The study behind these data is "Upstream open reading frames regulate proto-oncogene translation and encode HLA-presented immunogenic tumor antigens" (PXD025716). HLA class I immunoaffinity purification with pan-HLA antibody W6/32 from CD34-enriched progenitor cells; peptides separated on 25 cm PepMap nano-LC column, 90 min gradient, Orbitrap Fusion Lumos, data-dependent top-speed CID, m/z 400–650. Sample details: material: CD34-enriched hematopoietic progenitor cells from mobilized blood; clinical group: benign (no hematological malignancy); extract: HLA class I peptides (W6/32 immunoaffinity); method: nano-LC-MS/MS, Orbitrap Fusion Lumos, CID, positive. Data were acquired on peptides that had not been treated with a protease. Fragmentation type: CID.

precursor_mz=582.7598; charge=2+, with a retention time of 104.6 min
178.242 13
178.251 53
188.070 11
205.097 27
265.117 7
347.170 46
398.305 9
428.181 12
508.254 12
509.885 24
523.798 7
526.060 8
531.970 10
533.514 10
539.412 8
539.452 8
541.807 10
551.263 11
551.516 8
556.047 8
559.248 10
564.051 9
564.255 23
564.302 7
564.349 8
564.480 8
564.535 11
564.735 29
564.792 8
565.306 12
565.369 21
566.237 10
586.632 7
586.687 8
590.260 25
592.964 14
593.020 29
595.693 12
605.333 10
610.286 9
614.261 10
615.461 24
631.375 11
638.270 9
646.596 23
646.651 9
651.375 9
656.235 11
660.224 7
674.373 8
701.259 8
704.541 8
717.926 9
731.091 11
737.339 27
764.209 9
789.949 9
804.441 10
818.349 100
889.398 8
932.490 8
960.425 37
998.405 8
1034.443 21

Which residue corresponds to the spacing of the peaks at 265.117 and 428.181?
The step is 163.064; tyrosine (Y) has residue mass 163.063 and matches it.

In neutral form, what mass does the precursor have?
1163.505 Da = 2 × (m/z − 1.00728).

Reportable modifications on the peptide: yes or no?
No, there is none to report.

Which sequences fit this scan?
1. TYYWGFAAW [99%]

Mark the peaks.
- 205.097: y1
- 265.117: b2
- 347.170: y3
- 428.181: b3
- 551.263: y5
- 614.261: b4
- 737.339: y6
- 818.349: b6
- 960.425: b8

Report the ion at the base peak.
The ion at m/z 818.349 is b6, corresponding to the first 6 residues (TYYWGF), charge 1+.

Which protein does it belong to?
Very-long-chain enoyl-CoA reductase (TECR, Q9NZ01), residues 166 to 174.

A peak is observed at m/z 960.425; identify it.
m/z 960.425: b8, the first 8 residues (TYYWGFAA), charge 1+.